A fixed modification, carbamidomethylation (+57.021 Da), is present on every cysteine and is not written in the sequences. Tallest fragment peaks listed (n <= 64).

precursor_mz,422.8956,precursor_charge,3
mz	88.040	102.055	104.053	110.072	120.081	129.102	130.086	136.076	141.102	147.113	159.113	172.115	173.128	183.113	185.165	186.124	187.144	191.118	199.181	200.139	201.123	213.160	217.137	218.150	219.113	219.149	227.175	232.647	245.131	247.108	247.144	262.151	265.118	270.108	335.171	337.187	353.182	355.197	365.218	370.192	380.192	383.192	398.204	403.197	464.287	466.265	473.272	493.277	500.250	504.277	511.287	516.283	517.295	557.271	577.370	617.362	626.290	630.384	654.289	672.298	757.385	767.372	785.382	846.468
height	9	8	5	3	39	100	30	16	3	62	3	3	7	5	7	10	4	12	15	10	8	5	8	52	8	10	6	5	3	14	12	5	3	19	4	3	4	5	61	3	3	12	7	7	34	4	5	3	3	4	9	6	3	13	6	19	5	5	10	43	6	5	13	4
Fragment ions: 147.113 is y1; 218.150 is y2; 365.218 is y3; 183.113 is y3++; 464.287 is y4; 232.647 is y4++; 577.370 is y5; 846.468 is y8; 129.102 is y1-H2O; 130.086 is y1-NH3; 200.139 is y2-H2O; 201.123 is y2-NH3; 403.197 is b3-H2O; 500.250 is b4-H2O; 557.271 is b5-H2O; 672.298 is b6-H2O; 785.382 is b7-H2O; 102.055 is a1; 265.118 is a2; 185.165 is LV-CO internal; 191.118 is FA-CO internal; 213.160 is LV internal; 219.113 is FA internal; 219.149 is VF-CO internal; 247.144 is VF internal; 270.108 is PGD internal; 383.192 is PGDL internal; 398.204 is KPGD internal; 88.040 is imm(D); 120.081 is imm(F); 136.076 is imm(Y)
Peptide call: EYKPGDLVFAK - 0.99
Molecular formula: C60H91N13O17
Precursor error: -0.5 ppm
Intensity explained: 76%
Bond coverage: 6 of 10
Order taken from the database: E1-K3, P4-D6

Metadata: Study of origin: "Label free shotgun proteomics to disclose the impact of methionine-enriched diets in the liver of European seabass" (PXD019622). Sample origin: Dicentrarchus labrax. Peptides were generated by digestion with trypsin. Measurements were performed with Q Exactive as the instrument.